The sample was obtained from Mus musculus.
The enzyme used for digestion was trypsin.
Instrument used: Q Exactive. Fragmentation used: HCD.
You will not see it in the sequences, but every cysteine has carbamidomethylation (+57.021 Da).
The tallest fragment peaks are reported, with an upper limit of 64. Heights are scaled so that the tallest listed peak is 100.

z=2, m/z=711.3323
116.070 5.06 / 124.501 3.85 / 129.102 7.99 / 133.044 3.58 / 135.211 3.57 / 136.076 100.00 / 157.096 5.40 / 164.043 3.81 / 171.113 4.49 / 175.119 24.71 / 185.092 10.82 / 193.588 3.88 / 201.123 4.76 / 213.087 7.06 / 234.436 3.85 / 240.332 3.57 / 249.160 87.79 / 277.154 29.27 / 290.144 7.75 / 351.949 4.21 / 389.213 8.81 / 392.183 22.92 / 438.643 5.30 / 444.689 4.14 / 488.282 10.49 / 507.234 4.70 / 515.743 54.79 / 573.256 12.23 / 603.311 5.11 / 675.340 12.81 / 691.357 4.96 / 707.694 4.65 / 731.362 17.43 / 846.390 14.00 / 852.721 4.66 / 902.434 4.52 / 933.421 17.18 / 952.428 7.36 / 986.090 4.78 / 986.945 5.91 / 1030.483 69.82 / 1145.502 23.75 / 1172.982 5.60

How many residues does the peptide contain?
12 residues.

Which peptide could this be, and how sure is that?
YLDPSDQDVVDR (0.99)

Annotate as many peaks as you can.
  136.076 immonium Y
  157.096 int(PS-28)
  175.119 y1
  185.092 int(PS)
  213.087 int(DP)
  249.160 a2
  277.154 b2
  290.144 y2
  389.213 y3
  392.183 b3
  488.282 y4
  507.234 y9-17(2+)
  515.743 y9(2+)
  573.256 y10(2+)
  603.311 y5
  731.362 y6
  846.390 y7
  933.421 y8
  1030.483 y9
  1145.502 y10